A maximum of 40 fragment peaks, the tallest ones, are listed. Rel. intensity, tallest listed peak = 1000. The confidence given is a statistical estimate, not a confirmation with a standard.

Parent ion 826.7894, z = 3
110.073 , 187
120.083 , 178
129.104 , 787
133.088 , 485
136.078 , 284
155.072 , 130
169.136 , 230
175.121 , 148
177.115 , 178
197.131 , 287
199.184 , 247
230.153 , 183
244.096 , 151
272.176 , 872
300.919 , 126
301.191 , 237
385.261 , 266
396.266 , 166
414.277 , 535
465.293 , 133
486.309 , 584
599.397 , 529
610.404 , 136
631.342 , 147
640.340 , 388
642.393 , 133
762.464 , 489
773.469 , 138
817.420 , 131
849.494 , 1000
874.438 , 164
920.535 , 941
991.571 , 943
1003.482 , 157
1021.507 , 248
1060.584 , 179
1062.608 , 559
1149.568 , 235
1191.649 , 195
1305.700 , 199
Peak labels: 136.08 (Y immonium); 169.14 (internal-PV-CO); 175.12 (y1); 197.13 (internal-PV); 230.15 (internal-TK); 244.10 (internal-NE); 272.18 (y2); 301.19 (b3); 385.26 (y3); 396.27 (b4-H2O); 414.28 (b4); 486.31 (y4); 599.40 (y5); 610.40 (b6); 762.46 (y6); 773.47 (b7); 849.49 (y7); 920.54 (y8); 991.57 (y9); 1060.58 (b10); 1062.61 (y10); 1191.65 (y11); 1305.70 (y12)
Top hit: ATKIPVYGTELNEAAASYLTIPR
Conf.: 0.99
PTMs: none
Chemical formula: C112H180N28O35
Calculated mass: 2477.3166 Da
Precursor error: +12.0 ppm
Organism: Carnobacterium maltaromaticum

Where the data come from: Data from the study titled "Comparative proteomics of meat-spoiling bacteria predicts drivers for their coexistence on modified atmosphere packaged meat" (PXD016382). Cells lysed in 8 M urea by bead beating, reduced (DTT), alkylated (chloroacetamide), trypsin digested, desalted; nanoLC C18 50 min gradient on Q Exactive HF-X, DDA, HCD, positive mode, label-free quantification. Experimental condition: material: bacterial cells; medium: meat simulation medium; time: exponential growth phase. Proteins were cut into peptides with trypsin. Run on Q Exactive HF-X, fragmented with HCD.